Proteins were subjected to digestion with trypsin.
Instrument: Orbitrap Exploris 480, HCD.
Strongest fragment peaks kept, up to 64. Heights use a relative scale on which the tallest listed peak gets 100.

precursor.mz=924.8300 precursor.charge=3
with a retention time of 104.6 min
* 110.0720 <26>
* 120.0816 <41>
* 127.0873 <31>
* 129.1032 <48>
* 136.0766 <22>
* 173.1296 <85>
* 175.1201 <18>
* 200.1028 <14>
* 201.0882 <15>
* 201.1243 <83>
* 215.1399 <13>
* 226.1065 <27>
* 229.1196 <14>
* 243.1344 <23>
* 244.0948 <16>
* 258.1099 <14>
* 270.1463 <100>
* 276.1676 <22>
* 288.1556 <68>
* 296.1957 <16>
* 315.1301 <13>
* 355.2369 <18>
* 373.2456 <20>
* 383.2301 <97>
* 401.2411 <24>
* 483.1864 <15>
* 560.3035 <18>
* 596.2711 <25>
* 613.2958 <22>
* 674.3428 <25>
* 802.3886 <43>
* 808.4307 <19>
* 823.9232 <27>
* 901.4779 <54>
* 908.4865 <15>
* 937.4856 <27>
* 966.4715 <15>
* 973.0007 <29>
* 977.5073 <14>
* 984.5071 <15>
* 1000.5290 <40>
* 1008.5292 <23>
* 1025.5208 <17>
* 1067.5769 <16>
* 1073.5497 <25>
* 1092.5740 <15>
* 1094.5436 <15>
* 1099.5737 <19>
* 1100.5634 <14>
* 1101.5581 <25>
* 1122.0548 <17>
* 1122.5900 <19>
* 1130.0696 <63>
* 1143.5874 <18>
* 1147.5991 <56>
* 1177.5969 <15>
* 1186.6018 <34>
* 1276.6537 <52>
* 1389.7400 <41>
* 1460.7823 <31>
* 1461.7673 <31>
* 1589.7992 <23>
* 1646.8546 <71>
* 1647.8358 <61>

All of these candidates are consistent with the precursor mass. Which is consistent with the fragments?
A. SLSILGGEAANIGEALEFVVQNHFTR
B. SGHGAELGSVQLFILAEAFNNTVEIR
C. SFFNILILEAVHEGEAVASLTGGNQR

A fits best.

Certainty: 0.90
Fragment matches: b3-H2O at 270.15, b4-H2O at 383.23, a2 at 173.13, b2 at 201.12, y14 at 1646.85, b3 at 288.16, y21++ at 1130.07, y9 at 1147.60, y7 at 901.48, y10 at 1276.65, y6 at 802.39, Imm-F at 120.08, y11 at 1389.74, y8 at 1000.53, y22++ at 1186.60, y12 at 1460.78, y17++ at 973.00, y16++ at 937.49, y14++ at 823.92, Imm-H at 110.07, y5 at 674.34, y20++ at 1101.56, b4 at 401.24, y18++ at 1008.53, y13 at 1589.80, internal LE at 243.13, y2 at 276.17, a4 at 373.25, y4 at 560.30, y1 at 175.12, internal GGE at 244.09, y20-H2O++ at 1092.57, y22-H2O++ at 1177.60, internal EA at 201.09, internal GEA at 258.11, internal GGEA at 315.13, internal LE-CO at 215.14